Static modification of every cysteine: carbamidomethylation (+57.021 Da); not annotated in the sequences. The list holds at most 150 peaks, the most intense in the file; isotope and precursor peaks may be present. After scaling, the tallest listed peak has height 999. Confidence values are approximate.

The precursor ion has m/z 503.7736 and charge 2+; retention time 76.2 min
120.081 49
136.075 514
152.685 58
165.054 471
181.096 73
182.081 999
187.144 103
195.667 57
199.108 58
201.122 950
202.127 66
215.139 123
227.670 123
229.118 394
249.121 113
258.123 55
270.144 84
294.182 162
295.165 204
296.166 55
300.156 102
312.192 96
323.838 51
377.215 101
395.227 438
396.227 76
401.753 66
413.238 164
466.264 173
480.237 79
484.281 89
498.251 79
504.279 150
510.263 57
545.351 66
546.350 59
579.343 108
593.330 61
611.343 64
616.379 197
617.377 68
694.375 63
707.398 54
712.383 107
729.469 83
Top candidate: DIAPTLTLY
Match probability: 0.99
Alternative assignments: none in contention
PTMs: none; Elemental formula: C47H75N9O15; Precursor mass error: -5.6 ppm; Backbone bonds with an ion: 6 of 8; Specificity: one end was not made by the enzyme; Residues the ladder does not order: D1-I2, P4-T5
Peak labels:
y1 182.081
y2 295.165
y6 707.398
b2 229.118
b3 300.156
b5 498.251
b6 611.343
b7 712.383
b5-H2O 480.237
b6-H2O 593.330
b7-H2O 694.375
a2 201.122
internal PT-H2O 181.096
internal TL-CO 187.144
internal PT 199.108
internal TL 215.139
internal APT 270.144
internal PTL-H2O 294.182
internal PTL 312.192
internal PTLT 413.238
immonium Y 136.075
a2 isotope 202.127
y2 isotope 296.166

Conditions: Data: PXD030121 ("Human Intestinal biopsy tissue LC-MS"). This sample is of Homo sapiens origin. The sample: material: colon biopsy tissue; clinical group: severe ulcerative colitis; treatment: none (no infliximab history). The proteins had been digested by trypsin. Spectra were acquired by HCD fragmentation; the instrument was Orbitrap Exploris 480.